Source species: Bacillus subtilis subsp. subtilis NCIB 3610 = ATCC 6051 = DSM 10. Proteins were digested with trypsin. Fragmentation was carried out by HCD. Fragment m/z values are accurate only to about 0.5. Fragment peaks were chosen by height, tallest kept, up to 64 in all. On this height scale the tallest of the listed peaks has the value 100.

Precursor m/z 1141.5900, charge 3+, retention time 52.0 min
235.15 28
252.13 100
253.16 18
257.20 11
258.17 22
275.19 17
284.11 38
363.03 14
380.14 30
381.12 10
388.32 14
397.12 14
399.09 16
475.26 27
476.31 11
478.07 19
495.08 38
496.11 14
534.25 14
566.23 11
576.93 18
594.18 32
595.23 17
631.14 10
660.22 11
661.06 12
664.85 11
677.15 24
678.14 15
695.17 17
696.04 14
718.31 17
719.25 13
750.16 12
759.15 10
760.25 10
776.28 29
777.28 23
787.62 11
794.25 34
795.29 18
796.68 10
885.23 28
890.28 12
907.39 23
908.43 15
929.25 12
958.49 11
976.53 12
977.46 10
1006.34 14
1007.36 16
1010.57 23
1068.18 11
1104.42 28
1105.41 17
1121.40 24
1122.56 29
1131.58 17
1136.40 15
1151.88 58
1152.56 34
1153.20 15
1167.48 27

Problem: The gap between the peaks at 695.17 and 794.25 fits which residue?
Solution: Subtraction gives 99.08, which matches the residue mass of valine (V) (99.07).

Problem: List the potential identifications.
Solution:
  NHQDVTVIVDPADYSPVLNQIKEEGSVSLQK (almost certain)

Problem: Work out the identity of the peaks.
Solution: b2 252.13, y21 2+ 1151.88, b4 495.08, b7 794.25, b5 594.18, b3 380.14, b7-H2O 776.28, y10 or b10-NH3 1104.42, y16 2+ 885.23, y4 475.26, b10 1121.40, b8 907.39, b4-NH3 478.07, b7 M+1 795.29, y2 275.19, b6 695.17, y7 718.31, b8 M+1 908.43, b4 M+1 496.11, b3-NH3 363.03, y3 388.32, y9 976.53, a5 566.23, y4 M+1 476.31, y9 M+1 977.46, b3 M+1 381.12